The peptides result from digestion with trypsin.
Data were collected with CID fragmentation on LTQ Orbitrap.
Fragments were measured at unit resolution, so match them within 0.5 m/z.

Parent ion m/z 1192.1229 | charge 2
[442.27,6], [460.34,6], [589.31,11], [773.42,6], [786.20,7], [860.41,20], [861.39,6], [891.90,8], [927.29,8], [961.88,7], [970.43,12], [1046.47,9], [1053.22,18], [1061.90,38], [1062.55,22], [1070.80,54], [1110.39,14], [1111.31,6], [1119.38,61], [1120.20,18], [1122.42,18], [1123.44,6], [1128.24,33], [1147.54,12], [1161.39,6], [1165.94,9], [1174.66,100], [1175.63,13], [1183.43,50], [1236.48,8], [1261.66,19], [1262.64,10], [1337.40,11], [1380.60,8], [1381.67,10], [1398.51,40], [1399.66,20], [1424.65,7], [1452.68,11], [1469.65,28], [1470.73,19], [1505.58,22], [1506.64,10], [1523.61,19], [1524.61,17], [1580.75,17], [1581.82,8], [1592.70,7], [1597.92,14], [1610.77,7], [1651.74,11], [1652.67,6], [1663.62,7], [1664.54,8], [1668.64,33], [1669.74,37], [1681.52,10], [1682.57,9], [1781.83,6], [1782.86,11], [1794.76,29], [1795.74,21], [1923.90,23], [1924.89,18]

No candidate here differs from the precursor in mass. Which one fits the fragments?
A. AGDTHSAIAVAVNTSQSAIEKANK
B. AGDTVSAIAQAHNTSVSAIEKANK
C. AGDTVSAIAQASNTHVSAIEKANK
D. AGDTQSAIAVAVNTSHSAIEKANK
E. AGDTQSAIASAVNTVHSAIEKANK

Answer: B (AGDTVSAIAQAHNTSVSAIEKANK). Counting the matched b and y ions gives 13 for A, 29 for B, 23 for C, 15 for D and 13 for E.

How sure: 99%
Peaks accounted for: y4-H2O = 442.27; y4 = 460.34; y5 = 589.31; y7 = 773.42; b9 = 786.20; y8 = 860.41; y8 isotope = 861.39; y17++ = 891.90; y19++ = 970.43; y10 = 1046.47; b22++ = 1061.90; y21++ = 1070.80; b23++ or y22-H2O++ = 1119.38; b12 = 1122.42; b12 isotope = 1123.44; y22++ = 1128.24; y11 = 1147.54; p-H2O++ = 1183.43; b13 = 1236.48; y12 = 1261.66; y12 isotope = 1262.64; b14 = 1337.40; y13-H2O = 1380.60; y13-NH3 = 1381.67; y13 = 1398.51; y13 isotope = 1399.66; b15 = 1424.65; y14-NH3 = 1452.68; y14 = 1469.65; y14 isotope = 1470.73; b16-H2O = 1505.58; b16 = 1523.61; b16 isotope = 1524.61; y15-NH3 = 1580.75; y15-NH3 isotope = 1581.82; b17-H2O = 1592.70; b17 = 1610.77; y16-NH3 = 1651.74; y16-NH3 isotope = 1652.67; b18-H2O = 1663.62; b18-H2O isotope = 1664.54; y16 = 1668.64; y16 isotope = 1669.74; y17 = 1781.83; b19 = 1794.76; b19 isotope = 1795.74; b20 = 1923.90; b20 isotope = 1924.89